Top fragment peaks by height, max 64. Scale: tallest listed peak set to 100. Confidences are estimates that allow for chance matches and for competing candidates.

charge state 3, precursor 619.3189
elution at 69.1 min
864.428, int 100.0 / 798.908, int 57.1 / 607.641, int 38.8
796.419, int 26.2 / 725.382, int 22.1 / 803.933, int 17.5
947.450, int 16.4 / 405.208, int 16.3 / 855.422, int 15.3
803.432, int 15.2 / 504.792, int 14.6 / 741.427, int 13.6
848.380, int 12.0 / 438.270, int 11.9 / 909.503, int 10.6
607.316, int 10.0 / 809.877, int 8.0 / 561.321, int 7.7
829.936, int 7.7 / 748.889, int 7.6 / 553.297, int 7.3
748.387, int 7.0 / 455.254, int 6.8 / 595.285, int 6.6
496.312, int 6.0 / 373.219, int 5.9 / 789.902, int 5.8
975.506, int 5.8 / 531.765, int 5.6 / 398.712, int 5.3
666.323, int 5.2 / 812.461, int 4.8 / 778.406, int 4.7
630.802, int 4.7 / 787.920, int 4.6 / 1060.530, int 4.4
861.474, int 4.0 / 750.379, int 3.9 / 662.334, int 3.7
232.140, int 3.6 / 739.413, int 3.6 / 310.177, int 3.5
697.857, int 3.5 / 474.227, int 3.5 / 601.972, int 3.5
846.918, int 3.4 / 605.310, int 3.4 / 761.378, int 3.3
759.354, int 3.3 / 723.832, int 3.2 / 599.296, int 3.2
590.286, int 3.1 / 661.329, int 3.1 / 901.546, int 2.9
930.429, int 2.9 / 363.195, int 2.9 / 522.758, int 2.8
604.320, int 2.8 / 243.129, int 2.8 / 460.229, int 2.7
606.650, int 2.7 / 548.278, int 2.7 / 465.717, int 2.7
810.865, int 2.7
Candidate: KMTTAAEDVLATADKYK
Estimated confidence: 0.99
PTMs: none; Elemental formula: C80H134N20O28S; Calculated mass: 1854.9397 Da; Error: -2.6 ppm; Backbone bonds with an ion: 12 of 16; Precursor neutral mass: 1854.935 Da
Peak annotations:
ion	m/z
y2	310.177
y6 2+	363.195
y7 2+	398.712
y3	438.270
y8 2+	455.254
b9-NH3 2+	465.717
b9 2+	474.227
y9 2+	504.792
y4	553.297
y13 2+	697.857
y6	725.382
y14 2+	748.387
y14 2+ isotope	748.889
y7-H2O	778.406
y15-H2O 2+	789.902
y7	796.419
y15 2+	798.908
b16-NH3 2+	846.918
b8	848.380
b16 2+	855.422
y16 2+	864.428
y8	909.503
b9-NH3	930.429
b9	947.450
b10	1060.530

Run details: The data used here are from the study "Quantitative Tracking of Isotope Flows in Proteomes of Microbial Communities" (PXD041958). The study develops a proteomic stable isotope probing method that identifies and quantifies 15N incorporation into thousands of proteins from microbial community samples. It was validated with acid mine drainage biofilm standards of known 15N enrichment and then used to follow 15N flow from established into regrowing biofilms over time. These runs are repeat injections of one dynamic SIP sample at the first time point. Recorded for this sample: organism: acid mine drainage microbial community; material: biofilm; time: time point 0; setting: laboratory bioreactor, 40 °C, aerobic. The peptides result from digestion with trypsin. Instrument = LTQ Orbitrap Velos; fragmentation = CID.